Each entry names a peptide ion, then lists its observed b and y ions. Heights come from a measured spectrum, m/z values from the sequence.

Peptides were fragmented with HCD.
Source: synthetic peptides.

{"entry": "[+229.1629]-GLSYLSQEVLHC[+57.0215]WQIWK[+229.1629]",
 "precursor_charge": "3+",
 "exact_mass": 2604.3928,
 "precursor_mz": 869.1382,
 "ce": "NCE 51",
 "x": [287.192,376.276,400.276,402.252,487.308,562.355,650.371,675.439,763.455,803.498,850.487,978.546,1107.588,1206.657],
 "relInt": [43,32,46,7,97,18,100,3,43,3,22,13,12,2],
 "annotation": ["b1","y1","b2","y4^2+","b3","y2","b4","y3","b5","y4","b6","b7","b8","b9"]}

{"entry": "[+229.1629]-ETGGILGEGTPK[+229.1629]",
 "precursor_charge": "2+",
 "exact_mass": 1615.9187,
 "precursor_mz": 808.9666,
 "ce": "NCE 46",
 "x": [359.213,376.276,460.260,473.328,517.282,574.303,631.398,687.387,760.440,800.472,817.462,857.493,930.546,986.536,1043.557],
 "relInt": [62,29,21,86,26,100,8,44,2,16,7,10,2,7,5],
 "annotation": ["b1","y1","b2","y2","b3","b4","y4","b5","y5","b6","y6","b7","y7","b8","b9"]}

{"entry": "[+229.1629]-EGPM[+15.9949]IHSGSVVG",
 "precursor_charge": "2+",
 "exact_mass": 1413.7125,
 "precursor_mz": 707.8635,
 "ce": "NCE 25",
 "x": [175.108,359.213,455.736,499.252,505.262,527.763,571.279,620.813,642.321,670.348,773.406,910.465],
 "relInt": [1,3,9,13,4,7,29,65,8,100,7,9],
 "annotation": ["y2","b1","b6^2+","b7^2+","y6","b8^2+","b9^2+","b10^2+","y7","b11^2+","b5","b6"]}

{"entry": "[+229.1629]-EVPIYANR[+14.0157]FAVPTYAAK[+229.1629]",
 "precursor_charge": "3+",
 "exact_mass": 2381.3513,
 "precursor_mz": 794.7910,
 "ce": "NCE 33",
 "x": [359.213,376.276,440.260,447.313,458.281,489.795,518.350,555.334,593.843,667.377,668.418,681.413,702.896,740.927,752.430,776.446,782.461,831.481,851.480,857.978,879.514,902.518,933.012,963.046,968.530,978.582,1004.049,1012.580,1016.561,1049.619,1503.852],
 "relInt": [83,30,22,24,100,4,19,2,12,4,14,11,6,3,19,10,6,9,3,4,71,6,4,43,4,7,5,9,6,7,2],
 "annotation": ["b1","y1","y6^2+","y2","b2","y7^2+","y3","b3","b8^2+","b9^2+","b4","y4","b10^2+","y11^2+","b11^2+","y12^2+","y5","b5","b13^2+","y13^2+","y6","b6","b14^2+","y15^2+","b15^2+","y7","b16^2+","y16^2+","b7","y8","b11"]}

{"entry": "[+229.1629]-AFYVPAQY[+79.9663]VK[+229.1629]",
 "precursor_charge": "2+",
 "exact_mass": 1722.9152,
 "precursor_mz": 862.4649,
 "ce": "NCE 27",
 "x": [301.207,376.276,448.276,475.344,507.765,557.299,611.339,710.407,718.374,807.460,846.432,878.497,917.469,1006.556,1014.522,1113.591,1249.586,1276.654,1348.654,1423.722],
 "relInt": [18,23,18,5,6,2,36,100,5,1,2,5,4,3,85,10,2,7,5,6],
 "annotation": ["b1","y1","b2","y2","y6^2+","y7^2+","b3","b4","y3","b5","y4","b6","y5","b7","y6","y7","b8","y8","b9","y9"]}

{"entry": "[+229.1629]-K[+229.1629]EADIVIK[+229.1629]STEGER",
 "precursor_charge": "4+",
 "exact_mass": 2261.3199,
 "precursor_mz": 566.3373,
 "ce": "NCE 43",
 "x": [175.119,294.218,304.162,358.739,361.183,451.771,490.226,508.313,518.285,529.015,557.847,574.827,587.428,591.273,591.708,614.389,624.361,634.722,653.729,678.305,680.904,696.743,716.471,738.417,773.936,838.457,902.535,1015.619,1035.563,1114.687,1148.647,1227.771,1247.716,1360.800],
 "relInt": [43,5,1,18,21,100,3,25,3,6,22,5,2,4,2,5,6,3,3,12,12,5,1,2,3,2,9,3,3,4,2,1,1,1],
 "annotation": ["y1","b1^2+","y2","b2^2+","y3","b4^2+","y4","b5^2+","y7^2+","b8^3+","b6^2+","y8^2+","b1","y5","b10^3+","b7^2+","y9^2+","b11^3+","b12^3+","y6","y10^2+","b13^3+","b2","y11^2+","y12^2+","y13^2+","b4","b5","y7","b6","y8","b7","y9","y10"]}